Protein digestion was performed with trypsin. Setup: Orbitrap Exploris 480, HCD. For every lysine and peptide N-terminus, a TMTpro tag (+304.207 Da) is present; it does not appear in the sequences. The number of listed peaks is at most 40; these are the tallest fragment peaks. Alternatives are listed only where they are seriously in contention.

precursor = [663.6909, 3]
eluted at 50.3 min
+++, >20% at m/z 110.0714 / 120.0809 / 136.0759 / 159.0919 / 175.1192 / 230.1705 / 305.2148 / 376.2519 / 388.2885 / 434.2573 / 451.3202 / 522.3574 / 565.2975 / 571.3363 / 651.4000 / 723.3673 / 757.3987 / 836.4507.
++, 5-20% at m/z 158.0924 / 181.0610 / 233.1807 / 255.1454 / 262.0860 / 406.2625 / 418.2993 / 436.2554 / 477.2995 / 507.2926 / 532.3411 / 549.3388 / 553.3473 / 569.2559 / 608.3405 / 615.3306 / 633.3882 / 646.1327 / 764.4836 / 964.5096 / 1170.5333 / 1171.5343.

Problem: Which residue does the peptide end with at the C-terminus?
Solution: K = lysine.

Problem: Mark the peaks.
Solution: {"cleaved tag": 305.2148, "b1": 376.2519, "y1": 451.3202, "b2": 507.2926, "y2": 522.3574, "b3": 608.3405, "y3-H2O": 633.3882, "y3": 651.4000, "b4": 723.3673, "y4": 764.4836, "b5": 836.4507, "b6": 964.5096}

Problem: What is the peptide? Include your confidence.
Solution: AMTDLQNM[Oxidation]LEAK
How sure: 99%

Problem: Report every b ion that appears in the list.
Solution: b1, b2, b3, b4, b5 and b6.

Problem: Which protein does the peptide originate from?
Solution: Golgin subfamily A member 3 (GOLGA3, Q08378), residues 483 to 494.

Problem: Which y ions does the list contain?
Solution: y1, y2, y3 and y4.

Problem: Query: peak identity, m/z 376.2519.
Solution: The ion observed at m/z 376.2519 is b1. It represents the first residue (A), charge 1+.